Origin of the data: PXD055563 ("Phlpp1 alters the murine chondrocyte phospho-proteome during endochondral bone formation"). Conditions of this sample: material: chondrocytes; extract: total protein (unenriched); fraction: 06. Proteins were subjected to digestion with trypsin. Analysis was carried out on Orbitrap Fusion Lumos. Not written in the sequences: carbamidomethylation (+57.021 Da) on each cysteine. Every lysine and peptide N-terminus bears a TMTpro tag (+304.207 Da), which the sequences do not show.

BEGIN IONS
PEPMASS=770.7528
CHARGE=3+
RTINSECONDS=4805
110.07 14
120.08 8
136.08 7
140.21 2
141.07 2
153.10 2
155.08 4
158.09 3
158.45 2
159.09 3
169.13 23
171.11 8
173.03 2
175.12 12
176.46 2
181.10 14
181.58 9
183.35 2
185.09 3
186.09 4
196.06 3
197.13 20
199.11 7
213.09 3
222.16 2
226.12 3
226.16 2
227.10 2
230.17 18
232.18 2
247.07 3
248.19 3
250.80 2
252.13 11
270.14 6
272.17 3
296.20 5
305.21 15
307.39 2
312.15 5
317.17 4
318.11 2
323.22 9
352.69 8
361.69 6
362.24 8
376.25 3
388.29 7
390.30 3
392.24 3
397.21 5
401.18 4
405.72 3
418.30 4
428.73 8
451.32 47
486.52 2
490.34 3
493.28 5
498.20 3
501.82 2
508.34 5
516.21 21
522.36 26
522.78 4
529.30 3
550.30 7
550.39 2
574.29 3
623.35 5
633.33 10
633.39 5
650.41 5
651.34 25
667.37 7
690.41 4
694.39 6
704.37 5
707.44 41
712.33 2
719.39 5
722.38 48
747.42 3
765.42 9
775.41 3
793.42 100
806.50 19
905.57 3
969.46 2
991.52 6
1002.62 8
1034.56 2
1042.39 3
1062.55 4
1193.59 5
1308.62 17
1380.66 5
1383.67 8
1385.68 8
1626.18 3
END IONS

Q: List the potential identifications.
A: {"GMGTAAPTAMDPVVGQAK": "secure, 99%"}

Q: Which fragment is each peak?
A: 793.42 [b6], 722.38 [b5], 451.32 [y1], 707.44 [y4], 522.36 [y2], 651.34 [b4], 169.13 [internal-PV-CO], 516.21 [internal-PTAMD], 197.13 [internal-PV], 806.50 [y5], 1308.62 [b11], 305.21 [tag ion], 181.10 [internal-PT-H2O], 252.13 [internal-APT-H2O], 633.33 [b4-H2O], 765.42 [a6], 1002.62 [y7], 171.11 [internal-PT-CO], 362.24 [b1], 199.11 [internal-PT], 550.30 [b3], 991.52 [b8], 694.39 [a5], 270.14 [internal-APT], 650.41 [y3], 493.28 [b2], 312.15 [internal-DPV], 296.20 [internal-PVV], 633.39 [y3-NH3], 623.35 [a4], 704.37 [b5-H2O], 1193.59 [b10], 690.41 [y4-NH3], 401.18 [internal-PTAM], 186.09 [internal-GQ], 1062.55 [b9], 775.41 [b6-H2O], 185.09 [internal-DP-CO], 213.09 [internal-DP], 905.57 [y6], 158.09 [internal-GQ-CO], 247.07 [internal-MD], 318.11 [internal-AMD], 226.16 [y1 2+], 1034.56 [a9], 501.82 [y7 2+]

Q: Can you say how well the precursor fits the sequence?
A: m/z (calc) = 770.7529; error = -0.1 ppm.

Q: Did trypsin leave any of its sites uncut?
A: Missed cleavages: none.

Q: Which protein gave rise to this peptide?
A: Nonsense-mediated mRNA decay factor SMG9 (Smg9, Q9DB90), residues 153 to 170.